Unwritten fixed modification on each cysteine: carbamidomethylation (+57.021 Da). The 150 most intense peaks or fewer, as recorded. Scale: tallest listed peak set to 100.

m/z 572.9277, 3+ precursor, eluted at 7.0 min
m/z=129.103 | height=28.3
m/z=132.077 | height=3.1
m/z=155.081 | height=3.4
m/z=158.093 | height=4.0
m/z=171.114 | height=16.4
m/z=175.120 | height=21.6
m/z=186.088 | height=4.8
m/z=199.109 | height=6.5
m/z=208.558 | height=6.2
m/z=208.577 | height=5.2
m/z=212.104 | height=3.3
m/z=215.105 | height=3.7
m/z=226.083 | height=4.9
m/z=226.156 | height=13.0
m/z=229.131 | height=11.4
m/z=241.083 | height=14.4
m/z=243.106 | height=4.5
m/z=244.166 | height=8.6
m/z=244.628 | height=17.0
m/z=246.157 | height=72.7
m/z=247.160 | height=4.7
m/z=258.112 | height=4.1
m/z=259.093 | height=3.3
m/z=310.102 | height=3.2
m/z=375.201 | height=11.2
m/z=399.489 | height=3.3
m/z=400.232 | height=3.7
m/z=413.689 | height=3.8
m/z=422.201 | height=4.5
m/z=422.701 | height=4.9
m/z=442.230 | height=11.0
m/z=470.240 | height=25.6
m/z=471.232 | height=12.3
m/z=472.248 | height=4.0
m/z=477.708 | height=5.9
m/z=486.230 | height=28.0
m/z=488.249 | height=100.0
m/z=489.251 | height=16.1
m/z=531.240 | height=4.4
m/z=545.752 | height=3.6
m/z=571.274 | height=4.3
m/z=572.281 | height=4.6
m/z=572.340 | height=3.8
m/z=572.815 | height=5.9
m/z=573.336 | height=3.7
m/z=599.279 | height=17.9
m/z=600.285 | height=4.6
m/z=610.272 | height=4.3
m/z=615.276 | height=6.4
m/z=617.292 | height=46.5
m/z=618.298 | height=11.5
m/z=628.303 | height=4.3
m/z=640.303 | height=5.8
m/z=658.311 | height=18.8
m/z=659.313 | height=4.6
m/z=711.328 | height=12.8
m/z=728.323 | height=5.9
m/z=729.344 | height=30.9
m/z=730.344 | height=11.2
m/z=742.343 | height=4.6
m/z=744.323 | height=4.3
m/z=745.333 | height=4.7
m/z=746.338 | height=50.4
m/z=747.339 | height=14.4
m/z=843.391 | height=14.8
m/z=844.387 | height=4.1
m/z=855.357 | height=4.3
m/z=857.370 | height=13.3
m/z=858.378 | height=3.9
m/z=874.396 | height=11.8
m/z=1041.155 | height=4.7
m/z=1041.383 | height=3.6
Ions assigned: y1 = 175.12 | y2 = 246.16 | y3 = 375.20 | y4 = 488.25 | y4^2+ = 244.63 | y5 = 617.29 | y6 = 746.34 | y7 = 874.40 | b2 = 199.11 | b4 = 442.23 | b5 = 571.27 | b6 = 658.31 | b7 = 729.34 | b8 = 843.39 | b8^2+ = 422.20 | b9^2+ = 486.23 | b11^2+ = 615.28 | y1-NH3 = 158.09 | y2-NH3 = 229.13 | y4-H2O = 470.24 | y5-H2O = 599.28 | y6-H2O = 728.32 | y7-NH3 = 857.37 | b6-H2O = 640.30 | b7-H2O = 711.33 | b8-NH3^2+ = 413.69 | b9-NH3^2+ = 477.71 | a2 = 171.11 | internal-AN = 186.09 | internal-PK = 226.16 | internal-EE-H2O = 241.08 | internal-QE = 258.11 | internal-EE = 259.09 | y2 iso1 = 247.16 | y4 iso1 = 489.25 | y5-H2O iso1 = 600.29 | y5 iso1 = 618.30 | b6 iso1 = 659.31 | b7 iso1 = 730.34 | y6 iso1 = 747.34 | b8 iso1 = 844.39 | y7-NH3 iso1 = 858.38
Rank 1: TPKDESANQEEP(+15.99)EAR
Conf.: 90%
Lower-ranked matches: none in contention
Modifications: oxidation on P12
Formula: C68H109N21O31
Calculated mass: 1715.7598 Da
Error: +0.8 ppm
Explained intensity: 81%
Bonds covered: 12 of 14
Protein match: Vasodilator-stimulated phosphoprotein (VASP, P50552)
Precursor neutral mass: 1715.761 Da
Order not fixed by the main ion series: T1-P2, K3-D4

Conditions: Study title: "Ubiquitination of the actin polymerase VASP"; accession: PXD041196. Sample source (organism): Homo sapiens. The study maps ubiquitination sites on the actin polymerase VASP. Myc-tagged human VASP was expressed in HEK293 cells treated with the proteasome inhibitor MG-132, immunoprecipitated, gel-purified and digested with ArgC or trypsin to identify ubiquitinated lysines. Recorded for this sample: strain: HEK293; material: immunoprecipitated Myc-VASP gel band; genotype: overexpression of Myc-tagged human VASP; treatment: MG-132; dose: 10 µM; time: 1 h; extract: Myc immunoprecipitation. The peptides result from digestion with trypsin. Data were collected with HCD fragmentation on Q Exactive HF.